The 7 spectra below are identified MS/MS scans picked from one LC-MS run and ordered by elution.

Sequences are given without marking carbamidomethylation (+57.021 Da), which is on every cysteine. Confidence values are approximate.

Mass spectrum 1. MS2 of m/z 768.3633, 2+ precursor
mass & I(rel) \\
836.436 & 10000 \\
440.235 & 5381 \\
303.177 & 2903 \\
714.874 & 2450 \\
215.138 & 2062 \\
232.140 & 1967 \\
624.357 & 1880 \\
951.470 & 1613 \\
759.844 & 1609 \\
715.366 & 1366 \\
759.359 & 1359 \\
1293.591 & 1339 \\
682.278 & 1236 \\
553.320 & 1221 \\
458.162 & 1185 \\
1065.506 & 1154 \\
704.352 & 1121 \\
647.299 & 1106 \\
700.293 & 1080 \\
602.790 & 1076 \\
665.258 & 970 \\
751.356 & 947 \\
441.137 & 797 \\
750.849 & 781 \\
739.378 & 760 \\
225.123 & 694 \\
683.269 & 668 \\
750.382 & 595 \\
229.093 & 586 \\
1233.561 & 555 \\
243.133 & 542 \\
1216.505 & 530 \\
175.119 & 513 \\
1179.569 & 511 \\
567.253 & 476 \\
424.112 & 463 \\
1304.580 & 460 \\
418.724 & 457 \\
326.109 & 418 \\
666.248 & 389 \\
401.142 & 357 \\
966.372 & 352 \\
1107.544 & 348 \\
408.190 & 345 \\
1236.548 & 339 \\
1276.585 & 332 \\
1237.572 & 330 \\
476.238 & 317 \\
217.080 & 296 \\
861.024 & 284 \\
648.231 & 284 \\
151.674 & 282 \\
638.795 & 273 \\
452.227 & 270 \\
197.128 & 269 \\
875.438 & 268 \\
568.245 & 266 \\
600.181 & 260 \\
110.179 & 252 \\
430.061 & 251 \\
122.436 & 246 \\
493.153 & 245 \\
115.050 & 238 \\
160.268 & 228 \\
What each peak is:
ion	m/z
y1 +R	175.119
y2 +G	232.140
y3 +A	303.177
y4 +H	440.235
y5 +I	553.320
y6 +A	624.357
y7 +D	739.378
y8 +P	836.436
y8++	418.724
y9 +D	951.470
y9++	476.238
y10 +N	1065.506
y13 +GGN	1293.591
y13++	647.299
b2 +EL	243.133
b7	700.293
b12	1233.561
b13 +A	1304.580
b2-H2O	225.123
b6-H2O	567.253
b7-H2O	682.278
b7-NH3	683.269
b10-NH3	966.372
a2	215.138
a13	1276.585
precursor-H2O++	759.359
precursor-NH3++	759.844
internal-GG	115.050
internal-NN	229.093
internal-GNND	401.142
Best candidate: ELGGNNDPDAIHAGR, 0.99
Share of listed intensity explained: 70%
Bonds covered: 11 of 14
Residues whose order the peaks leave open: E1-L2, G3-N5

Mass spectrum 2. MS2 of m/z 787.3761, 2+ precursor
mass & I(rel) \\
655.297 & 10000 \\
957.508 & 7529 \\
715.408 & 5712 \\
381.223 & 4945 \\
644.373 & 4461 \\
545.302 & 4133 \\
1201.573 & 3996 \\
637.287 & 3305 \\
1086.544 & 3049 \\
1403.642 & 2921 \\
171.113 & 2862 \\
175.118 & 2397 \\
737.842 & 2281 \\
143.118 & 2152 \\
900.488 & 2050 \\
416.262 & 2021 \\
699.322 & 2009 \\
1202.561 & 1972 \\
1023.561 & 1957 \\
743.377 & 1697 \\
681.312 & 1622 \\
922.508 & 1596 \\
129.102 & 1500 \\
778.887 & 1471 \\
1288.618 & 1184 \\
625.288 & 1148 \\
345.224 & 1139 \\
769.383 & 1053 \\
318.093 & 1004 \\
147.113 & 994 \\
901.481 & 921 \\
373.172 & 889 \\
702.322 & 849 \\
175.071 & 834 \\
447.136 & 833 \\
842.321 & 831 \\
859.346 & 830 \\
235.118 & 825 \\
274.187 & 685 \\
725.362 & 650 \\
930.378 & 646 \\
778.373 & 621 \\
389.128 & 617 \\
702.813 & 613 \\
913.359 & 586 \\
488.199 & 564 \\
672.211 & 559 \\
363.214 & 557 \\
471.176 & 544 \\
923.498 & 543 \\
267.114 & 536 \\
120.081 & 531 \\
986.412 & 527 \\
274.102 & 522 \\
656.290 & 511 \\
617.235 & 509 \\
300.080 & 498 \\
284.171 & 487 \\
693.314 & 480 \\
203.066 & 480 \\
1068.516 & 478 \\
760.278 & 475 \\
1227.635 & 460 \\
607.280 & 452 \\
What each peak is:
ion	m/z
y1 +K	147.113
y2 +H	284.171
y3 +P	381.223
y9	922.508
y10 +T	1023.561
y12 +GF	1227.635
y1-H2O	129.102
y3-H2O	363.214
precursor-H2O++	778.373
Imm-F	120.081
Best candidate: DGSSGFTGGNVTIPHK, 0.90
Share of listed intensity explained: 13%
Bonds covered: 6 of 15
Residues whose order the peaks leave open: D1-S4, G5-F6, G8-I13

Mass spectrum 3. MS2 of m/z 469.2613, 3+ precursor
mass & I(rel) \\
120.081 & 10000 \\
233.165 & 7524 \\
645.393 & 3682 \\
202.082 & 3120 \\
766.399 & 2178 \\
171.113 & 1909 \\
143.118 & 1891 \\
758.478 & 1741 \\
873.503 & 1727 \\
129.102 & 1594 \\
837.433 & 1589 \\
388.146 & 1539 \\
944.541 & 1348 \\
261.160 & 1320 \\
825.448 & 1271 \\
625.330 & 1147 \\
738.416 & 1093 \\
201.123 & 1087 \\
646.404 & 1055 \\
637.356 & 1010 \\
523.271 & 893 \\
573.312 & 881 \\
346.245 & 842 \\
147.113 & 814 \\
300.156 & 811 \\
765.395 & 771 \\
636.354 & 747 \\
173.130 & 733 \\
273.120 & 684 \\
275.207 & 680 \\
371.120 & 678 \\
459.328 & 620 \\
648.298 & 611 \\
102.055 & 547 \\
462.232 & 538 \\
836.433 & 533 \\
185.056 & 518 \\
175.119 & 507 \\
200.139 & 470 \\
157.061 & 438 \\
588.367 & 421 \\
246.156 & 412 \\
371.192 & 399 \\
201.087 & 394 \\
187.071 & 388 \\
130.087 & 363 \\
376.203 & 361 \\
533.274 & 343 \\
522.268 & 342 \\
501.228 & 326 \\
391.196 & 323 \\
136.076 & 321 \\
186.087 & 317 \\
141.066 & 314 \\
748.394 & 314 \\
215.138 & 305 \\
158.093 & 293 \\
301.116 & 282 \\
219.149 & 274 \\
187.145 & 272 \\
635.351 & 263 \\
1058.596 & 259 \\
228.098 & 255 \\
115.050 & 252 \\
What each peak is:
ion	m/z
y1 +K	147.113
y2 +K	275.207
y3 +A	346.245
y4 +I	459.328
y5 +E	588.367
y6 +G	645.393
y7 +I	758.478
y8 +D	873.503
y9 +A	944.541
y11++ +SN	573.312
b2 +FI	261.160
b4 +SN	462.232
b5 +A	533.274
b6 +D	648.298
y1-H2O	129.102
y1-NH3	130.087
a2	233.165
internal-IG-CO	143.118
internal-NA-CO	158.093
internal-IG	171.113
internal-IS-CO	173.130
internal-NA	186.087
internal-AD	187.071
internal-AK	200.139
internal-IS	201.123
internal-SN	202.082
internal-SNA	273.120
internal-ADI	300.156
internal-NAD	301.116
internal-GEIA	371.192
internal-SNAD	388.146
Imm-E	102.055
Imm-F	120.081
Best candidate: FISNADIGEIAKK, 0.99
Share of listed intensity explained: 72%
Bonds covered: 10 of 12
Residues whose order the peaks leave open: F1-I2, S3-N4

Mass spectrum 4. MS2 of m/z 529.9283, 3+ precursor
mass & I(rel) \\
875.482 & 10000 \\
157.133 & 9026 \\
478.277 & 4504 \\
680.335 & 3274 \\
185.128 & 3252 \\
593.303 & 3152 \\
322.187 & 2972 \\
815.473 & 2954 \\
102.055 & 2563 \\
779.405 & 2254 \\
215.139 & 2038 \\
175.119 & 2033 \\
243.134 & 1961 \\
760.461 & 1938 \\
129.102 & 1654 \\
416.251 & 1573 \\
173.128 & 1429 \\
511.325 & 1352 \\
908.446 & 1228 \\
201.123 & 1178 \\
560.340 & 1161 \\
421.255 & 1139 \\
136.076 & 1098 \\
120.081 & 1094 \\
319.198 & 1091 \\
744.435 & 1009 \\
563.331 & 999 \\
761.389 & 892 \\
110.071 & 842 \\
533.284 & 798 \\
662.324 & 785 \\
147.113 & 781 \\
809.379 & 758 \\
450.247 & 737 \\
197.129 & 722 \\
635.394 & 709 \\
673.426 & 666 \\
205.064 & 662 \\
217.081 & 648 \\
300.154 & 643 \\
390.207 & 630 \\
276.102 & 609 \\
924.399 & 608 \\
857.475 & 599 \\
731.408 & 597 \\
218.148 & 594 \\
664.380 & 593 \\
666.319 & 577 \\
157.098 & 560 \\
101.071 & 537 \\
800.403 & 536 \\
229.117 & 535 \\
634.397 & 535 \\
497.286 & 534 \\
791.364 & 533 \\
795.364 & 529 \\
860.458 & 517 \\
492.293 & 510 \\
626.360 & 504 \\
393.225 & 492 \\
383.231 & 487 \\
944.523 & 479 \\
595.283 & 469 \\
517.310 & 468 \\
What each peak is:
ion	m/z
y1 +R	175.119
y2 +F	322.187
y3 +V	421.255
y4 +G	478.277
y5 +D	593.303
y6 +S	680.335
y7 +E	809.379
y8 +D	924.399
b2 +LA	185.128
b4 +AH	393.225
b5 +G	450.247
b6 +L	563.331
b7 +T	664.380
b8 +D	779.405
b8++	390.207
b9 +E	908.446
y6-H2O	662.324
y7-H2O	791.364
b8-H2O	761.389
a2	157.133
internal-GV-CO	129.102
internal-GV	157.098
internal-LT-H2O	197.129
internal-LT	215.139
internal-TD	217.081
Imm-E	102.055
Imm-H	110.071
Imm-F	120.081
Best candidate: LAAHGLTDESDGVFR, 0.99
Share of listed intensity explained: 55%
Bonds covered: 12 of 14
Residues whose order the peaks leave open: L1-A2, A3-H4

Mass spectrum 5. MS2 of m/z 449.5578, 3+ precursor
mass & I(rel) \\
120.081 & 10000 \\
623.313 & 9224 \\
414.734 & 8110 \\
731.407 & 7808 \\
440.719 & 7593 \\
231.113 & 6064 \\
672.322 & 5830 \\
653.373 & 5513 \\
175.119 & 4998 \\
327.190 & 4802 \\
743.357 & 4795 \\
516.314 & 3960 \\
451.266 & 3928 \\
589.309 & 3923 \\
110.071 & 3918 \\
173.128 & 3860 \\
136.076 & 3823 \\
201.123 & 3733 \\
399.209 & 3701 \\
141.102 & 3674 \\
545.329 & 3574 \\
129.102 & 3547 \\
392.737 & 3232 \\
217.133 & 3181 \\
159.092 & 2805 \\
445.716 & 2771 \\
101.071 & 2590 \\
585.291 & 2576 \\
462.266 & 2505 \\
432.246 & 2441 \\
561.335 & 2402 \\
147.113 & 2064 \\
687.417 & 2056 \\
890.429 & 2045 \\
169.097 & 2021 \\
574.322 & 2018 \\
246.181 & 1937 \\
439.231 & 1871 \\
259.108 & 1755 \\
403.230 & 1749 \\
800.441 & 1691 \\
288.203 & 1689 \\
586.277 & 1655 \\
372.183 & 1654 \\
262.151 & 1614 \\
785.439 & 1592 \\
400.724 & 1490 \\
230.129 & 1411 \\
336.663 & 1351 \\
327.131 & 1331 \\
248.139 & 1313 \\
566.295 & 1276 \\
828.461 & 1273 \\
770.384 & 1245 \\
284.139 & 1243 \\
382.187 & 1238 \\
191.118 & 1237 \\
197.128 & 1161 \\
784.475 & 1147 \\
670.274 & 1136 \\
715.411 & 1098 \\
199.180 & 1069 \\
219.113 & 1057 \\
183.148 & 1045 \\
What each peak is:
ion	m/z
y1 +R	175.119
y2 +S	262.151
y3 +H	399.209
y4 +W	585.291
y5 +S	672.322
y5++	336.663
y6 +A	743.357
y6++	372.183
y7 +F	890.429
y7++	445.716
y3-NH3	382.187
y4-H2O++	284.139
b4-NH3	327.131
b5-H2O	439.231
a1	101.071
Imm-H	110.071
Imm-F	120.081
Imm-W	159.092
Best candidate: QGASLFASWHSR, 0.99
Share of listed intensity explained: 30%
Bonds covered: 7 of 11
Residues whose order the peaks leave open: Q1-L5

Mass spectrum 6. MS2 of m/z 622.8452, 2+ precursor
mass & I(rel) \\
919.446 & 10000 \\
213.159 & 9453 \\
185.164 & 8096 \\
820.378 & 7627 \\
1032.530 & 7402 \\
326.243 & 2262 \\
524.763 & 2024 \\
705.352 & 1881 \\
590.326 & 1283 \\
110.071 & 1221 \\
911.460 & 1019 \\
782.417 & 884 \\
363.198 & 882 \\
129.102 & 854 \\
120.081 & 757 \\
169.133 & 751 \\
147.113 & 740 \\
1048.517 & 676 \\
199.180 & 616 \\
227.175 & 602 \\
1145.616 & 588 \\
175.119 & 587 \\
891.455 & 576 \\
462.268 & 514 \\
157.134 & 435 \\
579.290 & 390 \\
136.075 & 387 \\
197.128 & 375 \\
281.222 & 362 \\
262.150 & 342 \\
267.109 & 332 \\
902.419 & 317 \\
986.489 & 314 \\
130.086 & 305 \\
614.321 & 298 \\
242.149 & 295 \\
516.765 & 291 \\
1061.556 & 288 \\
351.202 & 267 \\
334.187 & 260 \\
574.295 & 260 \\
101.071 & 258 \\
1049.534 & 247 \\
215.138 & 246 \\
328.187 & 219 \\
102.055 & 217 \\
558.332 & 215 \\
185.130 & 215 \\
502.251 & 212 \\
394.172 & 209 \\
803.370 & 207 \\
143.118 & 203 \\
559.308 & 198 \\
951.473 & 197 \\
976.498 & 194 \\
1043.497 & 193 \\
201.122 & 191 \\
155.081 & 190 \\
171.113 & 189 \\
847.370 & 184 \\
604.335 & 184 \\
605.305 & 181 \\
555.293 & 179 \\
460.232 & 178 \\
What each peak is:
ion	m/z
y1 +R	175.119
y2 +S	262.150
y3 +T	363.198
y4 +V	462.268
y5 +Q	590.326
y6 +D	705.352
y7 +D	820.378
y8 +V	919.446
y9 +I	1032.530
y9++	516.765
y10 +L	1145.616
b2 +VL	213.159
b3 +I	326.243
y8-NH3	902.419
a2	185.164
internal-LI-CO	199.180
internal-VT	201.122
internal-LI	227.175
internal-IVD	328.187
Imm-Q	101.071
Best candidate: VLIVDDQVTSR, 0.99
Share of listed intensity explained: 75%
Bonds covered: 10 of 10
Residues whose order the peaks leave open: none

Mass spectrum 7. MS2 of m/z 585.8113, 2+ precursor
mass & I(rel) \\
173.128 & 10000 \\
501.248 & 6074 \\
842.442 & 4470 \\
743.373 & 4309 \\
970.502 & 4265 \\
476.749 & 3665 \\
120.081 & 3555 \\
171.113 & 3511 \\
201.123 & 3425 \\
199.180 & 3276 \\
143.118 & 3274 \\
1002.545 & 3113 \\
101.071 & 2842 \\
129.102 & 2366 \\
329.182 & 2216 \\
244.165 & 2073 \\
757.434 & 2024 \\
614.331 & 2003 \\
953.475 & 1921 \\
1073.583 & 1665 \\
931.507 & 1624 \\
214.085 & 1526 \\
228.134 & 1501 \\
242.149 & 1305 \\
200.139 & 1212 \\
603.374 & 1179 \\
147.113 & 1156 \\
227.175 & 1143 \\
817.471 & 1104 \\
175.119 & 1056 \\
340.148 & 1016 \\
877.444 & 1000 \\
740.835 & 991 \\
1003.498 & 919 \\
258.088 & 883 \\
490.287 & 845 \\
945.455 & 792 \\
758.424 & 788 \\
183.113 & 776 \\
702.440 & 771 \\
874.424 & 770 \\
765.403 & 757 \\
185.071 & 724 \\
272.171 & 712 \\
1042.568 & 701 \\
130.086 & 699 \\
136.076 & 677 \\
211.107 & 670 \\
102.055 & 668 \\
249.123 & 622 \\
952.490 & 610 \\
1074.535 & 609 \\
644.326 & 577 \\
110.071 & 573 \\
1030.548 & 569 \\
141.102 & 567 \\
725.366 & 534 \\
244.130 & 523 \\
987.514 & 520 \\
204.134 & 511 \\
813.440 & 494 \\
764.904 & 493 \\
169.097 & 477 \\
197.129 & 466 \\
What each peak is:
ion	m/z
y1 +K	147.113
y2 +P	244.165
y4 +PC	501.248
y5 +L	614.331
y6 +E	743.373
y7 +V	842.442
y8 +Q	970.502
b2 +TV	201.123
b3 +Q	329.182
y1-H2O	129.102
y1-NH3	130.086
y6-H2O	725.366
y8-H2O	952.490
y8-NH3	953.475
y8-H2O++	476.749
b2-H2O	183.113
a2	173.128
internal-VQ-CO	200.139
internal-VQ	228.134
internal-PC	258.088
Imm-Q	101.071
Imm-E	102.055
Best candidate: TVQVELPCPK, 0.99
Share of listed intensity explained: 54%
Bonds covered: 7 of 9
Residues whose order the peaks leave open: T1-V2, P7-C8

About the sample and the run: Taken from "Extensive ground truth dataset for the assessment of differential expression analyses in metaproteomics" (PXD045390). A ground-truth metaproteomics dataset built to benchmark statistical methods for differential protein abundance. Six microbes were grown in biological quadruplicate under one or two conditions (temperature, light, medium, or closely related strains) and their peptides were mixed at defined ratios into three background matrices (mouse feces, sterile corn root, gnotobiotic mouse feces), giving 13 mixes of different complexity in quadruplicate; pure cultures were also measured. enzyme=trypsin. Instrument: Orbitrap Exploris 480; fragmentation: HCD.